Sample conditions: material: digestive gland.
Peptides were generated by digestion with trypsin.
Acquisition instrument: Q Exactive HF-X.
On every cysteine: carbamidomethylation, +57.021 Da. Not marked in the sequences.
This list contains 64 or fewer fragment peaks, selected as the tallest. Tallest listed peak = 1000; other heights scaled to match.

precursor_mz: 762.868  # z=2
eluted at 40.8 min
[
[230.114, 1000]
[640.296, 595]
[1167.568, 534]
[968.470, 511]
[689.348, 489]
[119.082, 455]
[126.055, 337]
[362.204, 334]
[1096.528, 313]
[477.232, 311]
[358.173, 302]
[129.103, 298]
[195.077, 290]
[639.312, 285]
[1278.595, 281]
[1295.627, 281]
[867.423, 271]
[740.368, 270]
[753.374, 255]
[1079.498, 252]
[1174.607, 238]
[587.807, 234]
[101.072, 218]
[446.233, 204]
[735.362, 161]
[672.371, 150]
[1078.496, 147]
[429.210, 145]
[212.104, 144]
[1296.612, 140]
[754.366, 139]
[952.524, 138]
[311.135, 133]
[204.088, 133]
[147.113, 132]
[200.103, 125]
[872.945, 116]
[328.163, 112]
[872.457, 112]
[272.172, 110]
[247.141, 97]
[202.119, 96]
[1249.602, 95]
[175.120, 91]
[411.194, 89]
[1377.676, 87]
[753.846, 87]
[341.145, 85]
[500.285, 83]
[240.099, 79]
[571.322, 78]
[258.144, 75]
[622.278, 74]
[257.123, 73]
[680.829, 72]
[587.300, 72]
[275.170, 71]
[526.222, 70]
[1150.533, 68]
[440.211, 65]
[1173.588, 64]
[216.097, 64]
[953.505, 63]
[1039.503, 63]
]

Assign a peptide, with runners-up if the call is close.
TQQAQTNIYDSQK (0.99)

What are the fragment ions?
imm Q 101.072; y1-H2O 129.103; y1 147.113; internal QA 200.103; a2 202.119; b2-H2O 212.104; internal TN 216.097; b2 230.114; internal QQ 257.123; y2-NH3 258.144; y2 275.170; internal QQA 328.163; b3-NH3 341.145; b3 358.173; y3 362.204; b4 429.210; y4 477.232; y11-H2O²⁺ 639.312; y5 640.296; y6-H2O 735.362; y6 753.374; y7 867.423; y8 968.470; y9-NH3 1079.498; y9 1096.528; y10-NH3 1150.533; y10 1167.568; y11-NH3 1278.595; y11 1295.627

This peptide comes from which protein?
Uncharacterized protein (DPMN_074710, A0A9D3YKC3, Dreissena polymorpha), residues 188 to 200.

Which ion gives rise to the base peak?
The peak at m/z 230.114 is assigned to b2, which represents the first 2 residues (TQ), charge 1+.

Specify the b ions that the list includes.
b2, b3 and b4.

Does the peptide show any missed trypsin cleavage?
None.